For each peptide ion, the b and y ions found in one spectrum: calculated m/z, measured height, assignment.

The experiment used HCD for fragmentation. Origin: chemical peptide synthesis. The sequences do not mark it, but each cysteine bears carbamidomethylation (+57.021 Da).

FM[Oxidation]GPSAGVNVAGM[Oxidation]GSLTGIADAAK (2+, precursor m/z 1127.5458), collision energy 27
147.113 48 y1
218.150 71 y2
289.187 143 y3
295.111 95 b2
352.133 71 b3
404.214 166 y4
475.251 380 y5
536.217 71 b5
588.335 48 y6
607.254 190 b6
645.357 262 y7
664.276 71 b7
746.404 285 y8
763.344 238 b8
824.422 24 y18++
877.387 143 b9
946.520 95 y10
951.983 357 y21++
976.456 262 b10
980.494 999 y22++
1003.542 262 y11
1047.493 214 b11
1054.012 71 y23++
1104.514 48 b12
1150.577 95 y12
1207.599 619 y13
1251.550 71 b13
1278.636 785 y14
1377.704 238 y15
1491.747 666 y16
1508.687 24 b16
1590.816 95 y17
1609.735 48 b17
1647.837 523 y18
1718.874 119 y19
1779.840 71 b19
1902.959 48 y21
1959.980 71 y22
1965.904 24 b21

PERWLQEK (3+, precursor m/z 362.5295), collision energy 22
147.113 120 y1
192.106 20 b3++
227.103 20 b2
276.155 30 y2
285.145 30 b4++
341.687 50 b5++
383.204 40 b3
404.214 40 y3
405.716 190 b6++
430.243 190 y6++
470.238 130 b7++
494.764 999 y7++
517.298 20 y4
569.283 20 b4
682.367 60 b5
703.377 10 y5
810.426 30 b6

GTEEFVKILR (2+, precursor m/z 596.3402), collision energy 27
159.076 290 b2
175.119 330 y1
288.119 190 b3
288.203 350 y2
314.729 20 y5++
388.263 270 y6++
401.287 470 y3
417.162 290 b4
452.784 559 y7++
509.284 10 b9++
517.306 879 y8++
529.382 979 y4
564.230 230 b5
567.830 330 y9++
628.450 919 y5
663.298 180 b6
775.519 999 y6
791.393 20 b7
904.561 490 y7
1017.562 120 b9
1033.604 330 y8

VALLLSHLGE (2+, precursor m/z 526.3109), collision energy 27
148.060 90 y1
171.113 999 b2
205.082 100 y2
284.197 859 b3
318.166 50 y3
367.732 20 b7++
384.716 40 y7++
397.281 260 b4
441.258 300 y8++
452.784 10 b9++
455.225 150 y4
476.777 20 y9++
510.365 60 b5
542.257 480 y5
655.341 929 y6
734.456 60 b7
768.425 639 y7
847.540 40 b8
881.509 549 y8
904.561 40 b9
952.546 200 y9

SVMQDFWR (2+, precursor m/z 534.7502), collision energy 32
175.119 130 y1
187.108 350 b2
318.148 20 b3
361.198 80 y2
376.180 20 y5++
441.700 100 y6++
491.234 20 y7++
508.267 240 y3
623.294 460 y4
751.352 539 y5
882.393 999 y6

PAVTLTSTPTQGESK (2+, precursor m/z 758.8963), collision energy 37
147.113 30 y1
169.097 999 b2
234.145 110 y2
268.166 360 b3
363.187 20 y3
369.213 190 b4
420.209 170 y4
482.297 40 b5
548.267 90 y5
583.345 20 b6
649.315 60 y6
746.368 649 y7
847.416 120 y8
934.448 160 y9
1035.495 230 y10
1148.579 80 y11
1249.627 90 y12
1348.695 30 y13
1419.733 10 y14

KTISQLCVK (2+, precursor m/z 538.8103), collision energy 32
147.113 270 y1
230.150 159 b2
246.181 127 y2
336.208 16 b6++
343.234 79 b3
406.212 301 y3
416.223 16 b7++
424.239 32 y7++
519.296 190 y4
558.325 63 b5
647.354 127 y5
671.409 95 b6
734.387 777 y6
831.439 95 b7
847.471 857 y7
930.508 206 b8
948.518 999 y8

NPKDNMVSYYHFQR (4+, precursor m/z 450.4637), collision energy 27
175.119 50 y1
294.156 100 y4++
303.178 40 y2
375.688 230 y5++
450.246 490 y3
455.225 20 b4
457.219 150 y6++
500.735 999 y7++
529.917 20 y12+++
550.270 310 y8++
562.268 160 y13+++
569.268 160 b5
587.305 230 y4
700.308 200 b6
730.325 30 y11++
750.368 200 y5
794.372 20 y12++
913.432 40 y6
1000.464 40 y7

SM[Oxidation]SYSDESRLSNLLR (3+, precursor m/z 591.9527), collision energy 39
175.119 470 y1
235.075 230 b2
288.203 50 y2
322.107 50 b3
401.287 40 y3
479.793 390 y8++
515.330 60 y4
544.315 390 y9++
601.828 120 y10++
602.362 170 y5
645.344 450 y11++
715.446 150 y6
726.876 280 y12++
770.392 999 y13++

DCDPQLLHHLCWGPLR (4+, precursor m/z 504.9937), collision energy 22
276.065 250 b2
385.256 107 y3
391.092 178 b3
442.277 143 y4
463.873 71 b11+++
542.961 928 y13+++
558.748 36 b9++
581.303 999 y14+++
588.298 214 y9++
616.203 71 b5
628.357 107 y5
634.647 107 y15+++
644.840 178 y10++
695.306 71 b11++
701.382 143 y11++
729.287 36 b6